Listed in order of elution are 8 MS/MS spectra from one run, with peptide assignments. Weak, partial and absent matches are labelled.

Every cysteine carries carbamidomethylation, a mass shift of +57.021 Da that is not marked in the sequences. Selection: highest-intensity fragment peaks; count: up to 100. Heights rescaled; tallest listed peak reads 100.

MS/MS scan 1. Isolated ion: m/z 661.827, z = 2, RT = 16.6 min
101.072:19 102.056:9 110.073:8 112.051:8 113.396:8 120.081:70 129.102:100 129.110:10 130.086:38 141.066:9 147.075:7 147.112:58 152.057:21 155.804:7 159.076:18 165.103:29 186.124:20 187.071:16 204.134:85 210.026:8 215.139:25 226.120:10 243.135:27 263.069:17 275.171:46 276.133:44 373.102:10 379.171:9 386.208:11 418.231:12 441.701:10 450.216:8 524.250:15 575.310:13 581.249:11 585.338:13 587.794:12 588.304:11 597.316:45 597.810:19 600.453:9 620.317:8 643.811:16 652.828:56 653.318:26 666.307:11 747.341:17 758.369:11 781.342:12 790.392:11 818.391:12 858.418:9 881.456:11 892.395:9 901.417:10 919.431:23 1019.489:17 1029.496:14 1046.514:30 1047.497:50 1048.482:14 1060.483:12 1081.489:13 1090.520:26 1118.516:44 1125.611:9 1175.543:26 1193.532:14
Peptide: FQAERDATQAGK selected as M+1 (prob. 0.98)
Theoretical neutral mass: 1320.6422 Da | Share of listed intensity explained: 59% | Cleavages seen: 8 of 11 | Organism: Homo sapiens
Peak annotations:
y1-H2O: 129.102
y2: 204.134
immonium F: 120.081
y1: 147.112
b9: 1047.497
y3: 275.171
b2: 276.133
b10: 1118.516
y1-NH3: 130.086
y10: 1046.514
b11: 1175.543
a10: 1090.520
b8: 919.431
y2-H2O: 186.124
immonium Q: 101.072
int. DA-CO: 159.076
b6: 747.341
a9: 1019.489
int. DA: 187.071
b9^2+: 524.250
y10-NH3: 1029.496
y6: 575.310
y11^2+: 587.794
b7: 818.391
y4-NH3: 386.208
b8-H2O: 901.417
immonium E: 102.056

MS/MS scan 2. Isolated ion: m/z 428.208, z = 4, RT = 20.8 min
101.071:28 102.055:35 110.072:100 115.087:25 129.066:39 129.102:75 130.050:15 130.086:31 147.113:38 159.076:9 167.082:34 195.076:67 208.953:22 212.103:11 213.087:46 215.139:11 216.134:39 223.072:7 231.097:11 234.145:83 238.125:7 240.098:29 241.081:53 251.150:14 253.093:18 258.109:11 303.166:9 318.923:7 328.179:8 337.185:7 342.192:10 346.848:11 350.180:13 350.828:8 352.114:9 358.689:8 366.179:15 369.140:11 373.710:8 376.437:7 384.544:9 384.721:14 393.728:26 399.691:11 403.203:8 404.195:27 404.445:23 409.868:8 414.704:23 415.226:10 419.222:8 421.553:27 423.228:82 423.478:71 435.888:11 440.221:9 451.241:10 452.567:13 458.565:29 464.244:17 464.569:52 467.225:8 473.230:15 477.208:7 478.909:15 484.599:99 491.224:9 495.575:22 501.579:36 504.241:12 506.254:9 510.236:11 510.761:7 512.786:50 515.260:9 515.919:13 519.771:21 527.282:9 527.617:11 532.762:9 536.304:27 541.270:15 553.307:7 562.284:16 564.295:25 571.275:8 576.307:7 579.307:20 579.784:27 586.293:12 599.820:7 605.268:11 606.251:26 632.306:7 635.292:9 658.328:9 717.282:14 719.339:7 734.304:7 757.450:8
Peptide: EEQELHDIHSTR(cit)SK (prob. 0.40)
Peak annotations:
immonium H: 110.072
y2: 234.145
y1-H2O: 129.102
b2-H2O: 241.081
y2-H2O: 216.134
y1: 147.113
a1: 102.055
y1-NH3: 130.086
immonium Q: 101.071
y5: 579.307
y5-NH3: 562.284
y9^2+: 541.270
int. LHD: 366.179
y6-NH3^2+: 350.180
a2: 231.097
b3-H2O: 369.140
y7^2+: 415.226
y9-NH3^2+: 532.762
y6^2+: 358.689
y4-NH3^2+: 238.125

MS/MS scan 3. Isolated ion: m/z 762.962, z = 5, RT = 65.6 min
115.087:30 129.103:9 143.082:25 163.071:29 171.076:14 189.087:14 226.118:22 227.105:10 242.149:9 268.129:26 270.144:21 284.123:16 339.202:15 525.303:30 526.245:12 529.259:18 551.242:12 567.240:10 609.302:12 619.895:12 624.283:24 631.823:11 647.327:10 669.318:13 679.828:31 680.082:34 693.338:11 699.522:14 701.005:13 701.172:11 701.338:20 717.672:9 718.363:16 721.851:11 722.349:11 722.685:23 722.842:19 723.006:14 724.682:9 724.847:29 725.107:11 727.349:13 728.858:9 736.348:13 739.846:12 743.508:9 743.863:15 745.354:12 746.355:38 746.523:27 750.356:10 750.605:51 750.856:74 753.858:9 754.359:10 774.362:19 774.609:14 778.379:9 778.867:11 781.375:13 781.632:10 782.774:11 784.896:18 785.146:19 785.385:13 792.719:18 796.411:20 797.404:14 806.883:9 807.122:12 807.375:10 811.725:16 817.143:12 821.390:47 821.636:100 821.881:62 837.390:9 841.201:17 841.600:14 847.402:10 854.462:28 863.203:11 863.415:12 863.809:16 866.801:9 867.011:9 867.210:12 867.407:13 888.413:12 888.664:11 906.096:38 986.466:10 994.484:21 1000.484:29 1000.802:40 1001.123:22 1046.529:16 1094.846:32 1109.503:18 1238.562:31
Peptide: HILDGGSGVIMEHPGEESPGRKSTVEDFEANTSPTK selected as M+2 (prob. 0.75)
Peak annotations:
b15^2+: 750.856
y11: 1238.562
y9: 994.484
y7-NH3: 701.338
y10: 1109.503
y7: 718.363
y20^3+: 727.349
y12^2+: 669.318
y24^3+: 867.407
b14^2+: 722.349
y6: 647.327
y14-H2O^2+: 754.359
y8: 847.402
y1-H2O: 129.103

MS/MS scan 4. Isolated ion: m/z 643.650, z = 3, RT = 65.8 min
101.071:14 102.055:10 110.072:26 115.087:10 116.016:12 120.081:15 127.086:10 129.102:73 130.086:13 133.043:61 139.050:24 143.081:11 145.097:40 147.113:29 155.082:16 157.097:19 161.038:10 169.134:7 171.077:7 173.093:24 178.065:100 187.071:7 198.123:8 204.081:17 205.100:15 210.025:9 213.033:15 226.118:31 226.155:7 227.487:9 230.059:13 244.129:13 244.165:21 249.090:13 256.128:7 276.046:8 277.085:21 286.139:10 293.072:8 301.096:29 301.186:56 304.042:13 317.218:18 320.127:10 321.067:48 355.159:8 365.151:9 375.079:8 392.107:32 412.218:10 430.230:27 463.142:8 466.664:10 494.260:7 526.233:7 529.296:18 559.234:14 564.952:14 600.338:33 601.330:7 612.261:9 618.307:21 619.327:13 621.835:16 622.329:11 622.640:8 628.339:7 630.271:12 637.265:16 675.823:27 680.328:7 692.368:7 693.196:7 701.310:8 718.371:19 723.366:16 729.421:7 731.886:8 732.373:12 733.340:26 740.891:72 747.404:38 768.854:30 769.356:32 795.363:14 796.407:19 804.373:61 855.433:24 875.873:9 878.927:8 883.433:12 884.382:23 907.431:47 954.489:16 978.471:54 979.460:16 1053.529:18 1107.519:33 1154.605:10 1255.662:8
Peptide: TAM(ox)EPQTTVVHNATDGIK (prob. 0.99)
Theoretical neutral mass: 1927.9309 Da | Share of listed intensity explained: 28% | Cleavages seen: 11 of 17 | Organism: Homo sapiens
Peak annotations:
y1-H2O: 129.102
y14^2+: 740.891
a2: 145.097
y1: 147.113
int. QTTV: 430.230
immonium H: 110.072
b2: 173.093
y8: 855.433
y7: 718.371
y15-H2O^2+: 796.407
y3: 317.218
b2-H2O: 155.082
y9: 954.489
immonium Q: 101.071
y1-NH3: 130.086
y12-H2O^2+: 619.327
y14-NH3^2+: 732.373
b3: 320.127
y11: 1154.605
int. DGI: 286.139
immonium E: 102.055
int. EPQ: 355.159
y14-H2O^2+: 731.886
y16^2+: 878.927
y12: 1255.662
y13^2+: 692.368
b3-CH4SO: 256.128
y12^2+: 628.339

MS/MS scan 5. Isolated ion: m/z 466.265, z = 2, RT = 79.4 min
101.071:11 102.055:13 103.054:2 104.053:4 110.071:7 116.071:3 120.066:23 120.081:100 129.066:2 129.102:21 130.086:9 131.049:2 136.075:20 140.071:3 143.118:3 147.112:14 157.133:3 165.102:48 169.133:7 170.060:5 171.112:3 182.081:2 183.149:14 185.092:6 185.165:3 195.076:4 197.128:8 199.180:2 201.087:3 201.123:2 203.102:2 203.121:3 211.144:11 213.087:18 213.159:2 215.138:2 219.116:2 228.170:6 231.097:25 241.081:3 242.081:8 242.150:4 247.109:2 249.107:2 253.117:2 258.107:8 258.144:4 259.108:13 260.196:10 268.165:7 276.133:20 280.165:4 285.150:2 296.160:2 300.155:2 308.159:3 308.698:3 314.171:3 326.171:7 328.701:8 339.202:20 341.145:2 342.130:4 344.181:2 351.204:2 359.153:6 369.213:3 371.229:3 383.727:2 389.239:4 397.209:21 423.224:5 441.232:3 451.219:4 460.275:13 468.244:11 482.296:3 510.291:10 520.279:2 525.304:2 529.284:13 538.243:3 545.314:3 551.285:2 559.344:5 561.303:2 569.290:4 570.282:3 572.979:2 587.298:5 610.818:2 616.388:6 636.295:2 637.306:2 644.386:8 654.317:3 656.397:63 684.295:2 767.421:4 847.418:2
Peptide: FQPVAELK (prob. 0.99)
Theoretical neutral mass: 930.5175 Da | Share of listed intensity explained: 45% | Cleavages seen: 6 of 7
Peak annotations:
immonium F: 120.081
y6: 656.397
int. PVAE: 397.209
y1-H2O: 129.102
b2: 276.133
y1: 147.112
immonium E: 102.055
b2-NH3: 259.108
y4: 460.275
immonium Q: 101.071
y2: 260.196
int. PVAEL: 510.291
y1-NH3: 130.086
y6^2+: 328.701
int. PVA: 268.165
y5: 559.344
y3: 389.239
y3-H2O: 371.229
b6-H2O: 654.317
int. AEL: 314.171
int. AEL-H2O: 296.160
y7-H2O^2+: 383.727
int. VAE: 300.155

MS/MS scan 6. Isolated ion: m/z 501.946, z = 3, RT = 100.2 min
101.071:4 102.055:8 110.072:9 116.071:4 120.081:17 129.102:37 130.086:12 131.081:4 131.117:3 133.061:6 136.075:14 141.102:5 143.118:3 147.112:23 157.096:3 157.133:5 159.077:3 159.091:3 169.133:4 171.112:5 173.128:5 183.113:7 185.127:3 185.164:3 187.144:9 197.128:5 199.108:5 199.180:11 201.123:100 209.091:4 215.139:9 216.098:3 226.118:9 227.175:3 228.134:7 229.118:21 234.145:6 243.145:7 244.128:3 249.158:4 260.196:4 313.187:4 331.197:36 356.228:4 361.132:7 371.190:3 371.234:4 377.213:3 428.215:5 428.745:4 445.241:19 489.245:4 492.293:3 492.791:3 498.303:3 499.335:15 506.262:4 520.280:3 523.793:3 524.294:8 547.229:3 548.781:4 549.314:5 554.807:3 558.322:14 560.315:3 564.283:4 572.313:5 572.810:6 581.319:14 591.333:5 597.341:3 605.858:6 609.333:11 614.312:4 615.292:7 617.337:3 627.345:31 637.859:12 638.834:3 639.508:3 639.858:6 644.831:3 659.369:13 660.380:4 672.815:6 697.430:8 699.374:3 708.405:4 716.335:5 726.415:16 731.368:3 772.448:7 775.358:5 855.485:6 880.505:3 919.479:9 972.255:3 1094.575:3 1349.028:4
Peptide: DLINKM(ox)LTINPSK selected as M+1 (prob. 0.99)
Theoretical neutral mass: 1501.8174 Da | Share of listed intensity explained: 55% | Cleavages seen: 11 of 12 | Organism: Homo sapiens
Peak annotations:
a2: 201.123
y1-H2O: 129.102
y3: 331.197
y1: 147.112
b2: 229.118
y4: 445.241
y5: 558.322
y10^2+: 581.319
y6: 659.369
y11^2+: 637.859
y1-NH3: 130.086
int. LI-CO: 199.180
int. LT-CO: 187.144
int. LT: 215.139
y8: 919.479
y9^2+: 524.294
y7: 772.448
int. IN: 228.134
int. NK: 243.145
y10-NH3^2+: 572.810
y11-CH4SO^2+: 605.858
y8-CH4SO: 855.485
y2: 234.145
int. LT-H2O: 197.128
y10-H2O^2+: 572.313
y10-CH4SO^2+: 549.314
y4-NH3: 428.215
y3-H2O: 313.187
int. INK: 356.228
b6: 731.368
y3-H2O^2+: 157.096
y9-CH4SO^2+ isotope: 492.791
int. LI: 227.175
y9-CH4SO^2+: 492.293

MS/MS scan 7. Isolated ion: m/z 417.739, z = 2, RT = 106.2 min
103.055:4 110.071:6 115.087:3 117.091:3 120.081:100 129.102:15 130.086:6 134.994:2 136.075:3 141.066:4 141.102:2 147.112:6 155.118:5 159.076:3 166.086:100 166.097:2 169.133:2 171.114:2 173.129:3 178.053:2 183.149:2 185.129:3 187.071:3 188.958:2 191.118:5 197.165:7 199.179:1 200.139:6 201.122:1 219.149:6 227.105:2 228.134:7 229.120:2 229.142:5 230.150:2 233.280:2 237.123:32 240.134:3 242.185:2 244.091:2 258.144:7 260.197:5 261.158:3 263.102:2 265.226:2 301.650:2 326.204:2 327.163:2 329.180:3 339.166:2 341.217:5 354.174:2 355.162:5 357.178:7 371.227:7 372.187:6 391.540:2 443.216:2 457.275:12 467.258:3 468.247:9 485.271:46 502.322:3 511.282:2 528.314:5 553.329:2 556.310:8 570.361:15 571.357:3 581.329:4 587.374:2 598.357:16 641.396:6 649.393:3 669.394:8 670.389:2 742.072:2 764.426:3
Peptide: KENIIAF (prob. 0.95)
Theoretical neutral mass: 833.4647 Da | Share of listed intensity explained: 70% | Cleavages seen: 5 of 6 | Organism: Homo sapiens
Peak annotations:
immonium F: 120.081
y1: 166.086
b4: 485.271
y2: 237.123
b5: 598.357
a5: 570.361
a4: 457.275
b4-NH3: 468.247
b6: 669.394
int. NI: 228.134
int. ENI: 357.178
b2: 258.144
a6: 641.396
b3: 372.187
int. NI-CO: 200.139
int. NII: 341.217
b3-NH3: 355.162
b5-NH3: 581.329
b4-H2O: 467.258
b2-H2O: 240.134
int. IA: 185.129
b3-H2O: 354.174
a2: 230.150
int. ENI-H2O: 339.166
int. EN: 244.091

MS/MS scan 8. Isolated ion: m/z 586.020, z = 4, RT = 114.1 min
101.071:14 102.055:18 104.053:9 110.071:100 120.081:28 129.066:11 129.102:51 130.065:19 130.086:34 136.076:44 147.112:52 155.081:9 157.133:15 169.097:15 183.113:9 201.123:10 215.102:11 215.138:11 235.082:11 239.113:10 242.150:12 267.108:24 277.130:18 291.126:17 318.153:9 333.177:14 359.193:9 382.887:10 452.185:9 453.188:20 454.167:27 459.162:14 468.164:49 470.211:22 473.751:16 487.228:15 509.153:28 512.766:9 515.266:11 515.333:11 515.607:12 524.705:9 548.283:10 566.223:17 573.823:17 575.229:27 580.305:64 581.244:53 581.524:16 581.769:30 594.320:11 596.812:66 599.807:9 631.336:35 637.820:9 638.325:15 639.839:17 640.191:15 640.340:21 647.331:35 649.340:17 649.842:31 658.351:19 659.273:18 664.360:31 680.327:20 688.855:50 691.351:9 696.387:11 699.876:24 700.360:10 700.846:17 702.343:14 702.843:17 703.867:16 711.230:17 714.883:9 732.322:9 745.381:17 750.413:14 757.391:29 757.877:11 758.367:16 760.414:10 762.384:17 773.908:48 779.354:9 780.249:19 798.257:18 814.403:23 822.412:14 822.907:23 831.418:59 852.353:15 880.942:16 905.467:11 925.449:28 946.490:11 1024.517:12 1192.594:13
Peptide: HN(-nh3)NCMASHLTPAVYARLCDK (prob. 0.45); alternatively HNN(-nh3)CMASHLTPAVYARLCDK (prob. 0.25)
The doubt is over which residue is modified.
Peak annotations (first sequence):
immonium H: 110.071
y10^2+: 596.812
y1: 147.112
y1-H2O: 129.102
b8^2+: 468.164
immonium Y: 136.076
y11^2+: 647.331
y1-NH3: 130.086
prec-NH3^4+: 581.769
b4: 509.153
y7: 925.449
b10^2+: 575.229
b7-H2O: 780.249
b12^2+: 659.273
b7: 798.257
b6: 711.230
b10-H2O^2+: 566.223
y6: 762.384
prec-H2O^4+: 581.524
y12^2+: 703.867
y11-H2O^2+: 638.325
b5: 640.191
b8-H2O^2+: 459.162
y10: 1192.594
y8: 1024.517
y13^3+: 515.266
b2: 235.082
y9^2+: 548.283
immonium M: 104.053
b9^2+: 524.705
y8^2+: 512.766
y5: 691.351
b19^3+: 732.322

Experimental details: The sample is from Homo sapiens. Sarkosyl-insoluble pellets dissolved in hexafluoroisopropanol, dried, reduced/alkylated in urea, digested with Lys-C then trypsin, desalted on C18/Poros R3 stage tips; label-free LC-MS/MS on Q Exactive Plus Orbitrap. Experimental condition: material: brain; extract: sarkosyl-insoluble fraction; method: label-free LC-MS/MS, Q Exactive Plus. The digest was prepared with trypsin. Ions fragmented via HCD.